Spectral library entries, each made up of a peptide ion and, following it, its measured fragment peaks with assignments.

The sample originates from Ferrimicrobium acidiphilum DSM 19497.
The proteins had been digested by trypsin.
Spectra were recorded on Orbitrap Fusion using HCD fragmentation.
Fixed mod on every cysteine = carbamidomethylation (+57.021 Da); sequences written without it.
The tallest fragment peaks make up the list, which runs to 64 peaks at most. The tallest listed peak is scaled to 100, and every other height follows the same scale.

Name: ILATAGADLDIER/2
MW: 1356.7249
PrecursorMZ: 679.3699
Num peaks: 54
136.075 5
137.188 4
160.881 5
173.406 14
187.107 67
199.180 48 a2
201.123 10
211.144 6
226.120 8
227.175 51 b2
268.164 11 int(LAT-H2O)
286.175 7 int(LAT)
298.213 16 b3
310.212 8
314.171 9
339.203 9
342.846 6
348.191 18
357.214 11 int(LATA)
379.234 7
381.247 13 b4-H2O
399.260 54 b4
427.252 11
447.262 9
464.322 9
470.300 10 b5
478.305 11
492.317 17
534.279 5
540.348 6
548.307 7
557.786 9
563.384 7
567.352 14
591.388 30
614.325 7
633.249 8
645.357 13 y5
670.380 10
670.862 12 precursor-NH3^2
725.430 7
731.425 6
760.383 20 y6
831.427 14 y7
832.420 8
888.445 100 y8
926.416 7
959.481 57 y9
1060.525 43 y10
1131.567 79 y11
1144.595 7
1154.564 13
1172.580 9
1244.646 8 y12
Conf.: very high, 99%

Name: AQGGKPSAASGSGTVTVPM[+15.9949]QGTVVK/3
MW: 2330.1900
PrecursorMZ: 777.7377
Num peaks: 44
164.179 2
173.127 2 y3^2
200.103 7 b2
225.653 2
225.843 2
438.237 16 y8^2
442.244 4 b5
487.772 4 y9^2
519.759 4 b13-H2O^2
539.536 4
556.774 4
570.277 21 b14-H2O^2
579.288 6 b14^2
605.810 6
612.287 3
619.810 10 b15-H2O^2
634.816 3
637.617 3
652.815 4
661.331 12
670.334 22 b16-H2O^2
679.346 9 b16^2
697.363 5 b8
710.868 4
719.870 8 b17-H2O^2
768.400 6 b9
811.469 21 y8-CH4SO
875.467 100 y8
912.450 6 b11
943.425 3
974.531 12 y9
999.499 4 b12
1011.570 7
1056.512 4 b13
1075.582 42 y10
1139.555 5 b14-H2O
1140.540 4 b14-NH3
1157.562 6 b14
1174.640 4 y11
1256.621 5 b15
1339.668 4 b16-H2O
1439.754 3
1456.755 8 b17
1457.740 4
Conf.: very high, 99%

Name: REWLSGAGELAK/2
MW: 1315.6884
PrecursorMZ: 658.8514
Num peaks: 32
129.102 16 y1-H2O
134.452 8
147.112 21 y1
164.182 10
173.395 67
210.540 11
218.149 22 y2
240.652 11
253.816 12
265.799 12
280.962 12
284.731 13
286.148 13 b2
331.234 23 y3
493.740 15 b9^2
576.965 12
585.320 14 b4
605.805 13
614.640 11
649.839 14 precursor-H2O^2
650.342 38 precursor-NH3^2
688.351 13
688.695 17
689.032 13
718.914 12
800.398 28 b7
875.456 12
986.468 100 b9
1071.588 14
1099.552 48 b10
1142.579 19 y11-H2O
1170.586 71 b11
Conf.: very high, 99%

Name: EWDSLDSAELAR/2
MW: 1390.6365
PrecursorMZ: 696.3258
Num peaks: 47
130.065 8
141.415 1
157.061 8
173.129 2
173.383 5
174.391 1
175.071 3 int(DS-CO)
175.118 5 y1
203.066 3 int(DS)
205.138 1
216.852 2
235.672 2
246.156 6 y2
270.124 8
280.109 3
284.334 2
288.134 15 a2
298.119 24 b2-H2O
316.129 5 b2
359.239 7 y3
413.146 15 b3-H2O
425.160 2
431.162 2
472.184 4
482.167 18
488.283 10 y4
500.178 21 b4-H2O
518.191 2 b4
559.320 14 y5
567.257 7
585.268 4
595.253 6
613.267 4 b5-H2O
631.813 2
646.352 37 y6
678.314 2
698.592 2
719.893 2
728.297 2
743.368 6 y7-H2O
758.405 2
761.379 100 y7
874.463 32 y8
943.490 2 y9-H2O
961.495 41 y9
1058.521 3 y10-H2O
1076.521 71 y10
Conf.: very high, 99%